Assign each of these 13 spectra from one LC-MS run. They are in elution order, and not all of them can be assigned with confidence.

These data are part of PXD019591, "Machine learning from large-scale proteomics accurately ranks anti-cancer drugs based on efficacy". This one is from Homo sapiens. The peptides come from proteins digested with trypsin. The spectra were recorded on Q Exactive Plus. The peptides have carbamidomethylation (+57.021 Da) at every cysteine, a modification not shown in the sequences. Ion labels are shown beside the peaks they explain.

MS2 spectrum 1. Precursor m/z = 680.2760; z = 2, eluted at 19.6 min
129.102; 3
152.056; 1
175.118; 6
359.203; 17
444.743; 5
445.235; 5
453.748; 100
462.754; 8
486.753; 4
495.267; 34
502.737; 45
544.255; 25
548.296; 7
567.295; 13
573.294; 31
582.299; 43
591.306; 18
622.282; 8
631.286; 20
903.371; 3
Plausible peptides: no reliable match
Measured neutral mass: 1358.537 Da

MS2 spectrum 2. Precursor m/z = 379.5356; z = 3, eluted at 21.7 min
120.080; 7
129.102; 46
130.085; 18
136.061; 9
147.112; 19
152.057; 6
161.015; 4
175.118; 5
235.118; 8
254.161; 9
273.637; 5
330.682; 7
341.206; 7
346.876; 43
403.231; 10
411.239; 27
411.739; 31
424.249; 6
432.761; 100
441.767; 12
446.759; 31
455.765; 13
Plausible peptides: unidentified
Measured neutral mass: 1135.585 Da

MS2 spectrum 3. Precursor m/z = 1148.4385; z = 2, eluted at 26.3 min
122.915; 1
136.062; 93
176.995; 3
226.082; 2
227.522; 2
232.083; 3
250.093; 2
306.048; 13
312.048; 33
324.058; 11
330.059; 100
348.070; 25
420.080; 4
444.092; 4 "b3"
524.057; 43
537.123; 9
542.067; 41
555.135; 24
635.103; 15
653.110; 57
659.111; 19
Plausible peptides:
1. M[Oxidation]S[Phospho]EPAGDVRQNPCGS[Phospho]KACR (25%)
Measured neutral mass: 2294.862 Da

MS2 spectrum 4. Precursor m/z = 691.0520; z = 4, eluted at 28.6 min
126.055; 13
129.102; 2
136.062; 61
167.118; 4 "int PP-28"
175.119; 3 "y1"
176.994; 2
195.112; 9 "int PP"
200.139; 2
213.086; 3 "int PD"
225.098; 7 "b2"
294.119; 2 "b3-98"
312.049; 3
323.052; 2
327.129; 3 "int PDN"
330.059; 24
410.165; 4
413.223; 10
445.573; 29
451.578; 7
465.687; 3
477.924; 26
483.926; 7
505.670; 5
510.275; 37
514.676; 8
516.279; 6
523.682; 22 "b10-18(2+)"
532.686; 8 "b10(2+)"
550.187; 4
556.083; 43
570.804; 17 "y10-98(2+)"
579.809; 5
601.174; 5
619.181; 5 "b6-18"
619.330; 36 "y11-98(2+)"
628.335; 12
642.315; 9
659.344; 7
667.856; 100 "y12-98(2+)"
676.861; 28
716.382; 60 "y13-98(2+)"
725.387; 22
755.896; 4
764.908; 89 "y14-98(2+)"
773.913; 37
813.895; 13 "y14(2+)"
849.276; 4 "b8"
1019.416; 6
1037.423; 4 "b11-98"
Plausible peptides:
1. SHS[Phospho]GTSPDNTAPPPPPPRPQPSHS[Phospho]R (20%)
2. SHS[Phospho]GTSPDNTAPPPPPPRPQPS[Phospho]HSR (20%)
3. SHSGTS[Phospho]PDNTAPPPPPPRPQPSHS[Phospho]R (15%)
4. SHSGTS[Phospho]PDNTAPPPPPPRPQPS[Phospho]HSR (15%)
Measured neutral mass: 2760.179 Da

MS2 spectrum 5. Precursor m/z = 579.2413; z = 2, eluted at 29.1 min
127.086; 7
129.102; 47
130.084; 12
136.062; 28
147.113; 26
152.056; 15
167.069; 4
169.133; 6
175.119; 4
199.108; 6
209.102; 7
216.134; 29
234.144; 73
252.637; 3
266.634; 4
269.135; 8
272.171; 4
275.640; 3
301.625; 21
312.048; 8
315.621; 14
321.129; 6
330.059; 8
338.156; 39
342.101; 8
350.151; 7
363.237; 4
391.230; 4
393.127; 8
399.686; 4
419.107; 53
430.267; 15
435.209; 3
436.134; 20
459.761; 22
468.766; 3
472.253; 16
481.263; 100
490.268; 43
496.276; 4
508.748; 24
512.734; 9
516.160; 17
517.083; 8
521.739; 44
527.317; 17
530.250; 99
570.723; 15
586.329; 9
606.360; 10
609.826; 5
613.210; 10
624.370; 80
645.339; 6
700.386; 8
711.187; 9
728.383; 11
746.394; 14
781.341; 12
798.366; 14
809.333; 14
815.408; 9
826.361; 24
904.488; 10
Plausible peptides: unidentified
Measured neutral mass: 1156.468 Da

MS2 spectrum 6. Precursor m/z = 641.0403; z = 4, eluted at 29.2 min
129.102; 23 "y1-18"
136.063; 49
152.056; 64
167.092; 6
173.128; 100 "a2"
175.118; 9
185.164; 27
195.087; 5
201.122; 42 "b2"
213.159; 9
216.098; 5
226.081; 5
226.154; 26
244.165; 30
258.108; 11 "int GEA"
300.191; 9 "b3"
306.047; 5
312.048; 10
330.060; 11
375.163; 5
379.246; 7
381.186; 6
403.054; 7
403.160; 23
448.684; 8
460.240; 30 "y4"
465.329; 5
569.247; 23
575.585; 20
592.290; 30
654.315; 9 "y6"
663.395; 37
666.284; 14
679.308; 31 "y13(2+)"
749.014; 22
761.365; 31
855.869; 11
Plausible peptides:
1. SLVLGHQSQSS[Phospho]PPHGEADGHPSEK (40%)
2. SLVLGHQSQS[Phospho]SPPHGEADGHPSEK (10%)
3. SLVLGHQS[Phospho]QSSPPHGEADGHPSEK (10%)
Measured neutral mass: 2560.132 Da

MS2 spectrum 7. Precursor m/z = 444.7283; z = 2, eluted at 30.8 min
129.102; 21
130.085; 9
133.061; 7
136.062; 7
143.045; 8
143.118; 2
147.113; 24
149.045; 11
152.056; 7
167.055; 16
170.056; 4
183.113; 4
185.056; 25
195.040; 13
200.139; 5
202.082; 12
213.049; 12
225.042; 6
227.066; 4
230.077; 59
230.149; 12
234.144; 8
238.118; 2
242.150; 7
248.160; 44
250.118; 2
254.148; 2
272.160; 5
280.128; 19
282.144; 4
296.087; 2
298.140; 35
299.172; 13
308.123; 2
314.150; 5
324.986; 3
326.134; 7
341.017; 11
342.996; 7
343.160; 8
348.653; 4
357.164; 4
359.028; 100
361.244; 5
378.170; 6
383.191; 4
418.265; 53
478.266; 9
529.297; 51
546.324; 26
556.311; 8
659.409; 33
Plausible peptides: none found
Measured neutral mass: 887.442 Da

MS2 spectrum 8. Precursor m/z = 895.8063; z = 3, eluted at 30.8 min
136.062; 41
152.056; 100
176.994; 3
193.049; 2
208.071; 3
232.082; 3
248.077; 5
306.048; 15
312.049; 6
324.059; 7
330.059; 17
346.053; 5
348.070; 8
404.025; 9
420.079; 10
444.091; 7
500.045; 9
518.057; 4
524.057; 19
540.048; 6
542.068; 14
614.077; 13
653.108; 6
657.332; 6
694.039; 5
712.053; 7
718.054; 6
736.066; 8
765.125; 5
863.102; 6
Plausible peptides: no reliable match
Measured neutral mass: 2684.397 Da

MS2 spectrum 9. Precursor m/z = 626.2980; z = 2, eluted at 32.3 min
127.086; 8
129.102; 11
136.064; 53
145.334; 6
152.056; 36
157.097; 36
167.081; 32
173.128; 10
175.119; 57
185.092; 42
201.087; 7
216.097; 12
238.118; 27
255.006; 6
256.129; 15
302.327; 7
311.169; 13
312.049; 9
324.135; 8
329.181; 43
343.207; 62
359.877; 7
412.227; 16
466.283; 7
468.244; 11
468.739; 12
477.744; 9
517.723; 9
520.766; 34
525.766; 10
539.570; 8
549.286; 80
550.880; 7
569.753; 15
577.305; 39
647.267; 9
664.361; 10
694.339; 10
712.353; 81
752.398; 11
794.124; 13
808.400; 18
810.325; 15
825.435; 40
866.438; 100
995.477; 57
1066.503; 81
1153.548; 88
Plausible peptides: unknown
Measured neutral mass: 1250.581 Da

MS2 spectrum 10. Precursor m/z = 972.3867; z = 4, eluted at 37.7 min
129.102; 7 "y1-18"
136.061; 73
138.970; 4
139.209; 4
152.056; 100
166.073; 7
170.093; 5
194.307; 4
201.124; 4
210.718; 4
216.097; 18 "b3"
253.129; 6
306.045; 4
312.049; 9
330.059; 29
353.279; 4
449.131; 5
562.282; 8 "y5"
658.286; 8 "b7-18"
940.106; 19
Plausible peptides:
1. GGTMTDLDEQEDESMETTGKDEDENS[Phospho]TGNKGEQTK (15%)
2. GGTMTDLDEQEDES[Phospho]METTGKDEDENSTGNKGEQTK (10%)
3. GGTMT[Phospho]DLDEQEDESMETTGKDEDENSTGNKGEQTK (10%)
4. GGTMTDLDEQEDESMETTGKDEDENST[Phospho]GNKGEQTK (5%)
Measured neutral mass: 3885.518 Da

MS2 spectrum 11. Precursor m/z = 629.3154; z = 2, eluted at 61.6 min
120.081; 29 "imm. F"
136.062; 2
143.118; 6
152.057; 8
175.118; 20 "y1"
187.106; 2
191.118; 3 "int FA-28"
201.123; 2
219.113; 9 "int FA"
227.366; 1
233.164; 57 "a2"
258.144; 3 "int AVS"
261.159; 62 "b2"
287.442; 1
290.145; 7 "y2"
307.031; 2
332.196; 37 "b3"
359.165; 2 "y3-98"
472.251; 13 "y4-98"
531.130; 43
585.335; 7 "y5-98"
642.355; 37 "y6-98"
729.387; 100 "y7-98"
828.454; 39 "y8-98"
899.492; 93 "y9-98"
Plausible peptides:
1. IFAVSGLIS[Phospho]DR (99%)
Explained intensity: 88%
Bonds covered: 4 of 10
Species: Homo sapiens
Measured neutral mass: 1256.616 Da
Order not fixed by the main ion series: I1-F2, V4-S9

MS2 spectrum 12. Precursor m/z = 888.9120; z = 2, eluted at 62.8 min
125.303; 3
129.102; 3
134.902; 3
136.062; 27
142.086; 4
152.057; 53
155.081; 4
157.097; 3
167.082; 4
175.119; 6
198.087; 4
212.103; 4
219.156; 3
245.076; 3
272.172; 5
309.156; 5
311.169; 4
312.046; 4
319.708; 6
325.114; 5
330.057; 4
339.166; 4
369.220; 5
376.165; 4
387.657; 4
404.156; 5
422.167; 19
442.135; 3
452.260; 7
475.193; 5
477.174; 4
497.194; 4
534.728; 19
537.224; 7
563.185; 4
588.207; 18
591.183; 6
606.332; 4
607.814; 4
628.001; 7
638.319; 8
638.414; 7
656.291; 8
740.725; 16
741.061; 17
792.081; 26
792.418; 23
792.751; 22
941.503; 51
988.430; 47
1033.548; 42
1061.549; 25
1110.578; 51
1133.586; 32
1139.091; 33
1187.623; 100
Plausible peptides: no reliable match
Measured neutral mass: 1775.809 Da

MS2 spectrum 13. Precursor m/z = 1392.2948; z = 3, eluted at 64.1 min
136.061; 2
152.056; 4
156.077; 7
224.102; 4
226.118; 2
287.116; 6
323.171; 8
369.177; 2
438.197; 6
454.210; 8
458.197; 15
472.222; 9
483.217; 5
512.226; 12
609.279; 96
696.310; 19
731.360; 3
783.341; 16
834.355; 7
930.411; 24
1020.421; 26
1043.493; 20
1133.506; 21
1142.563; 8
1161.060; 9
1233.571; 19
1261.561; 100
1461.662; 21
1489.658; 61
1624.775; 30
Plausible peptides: unknown
Measured neutral mass: 4173.863 Da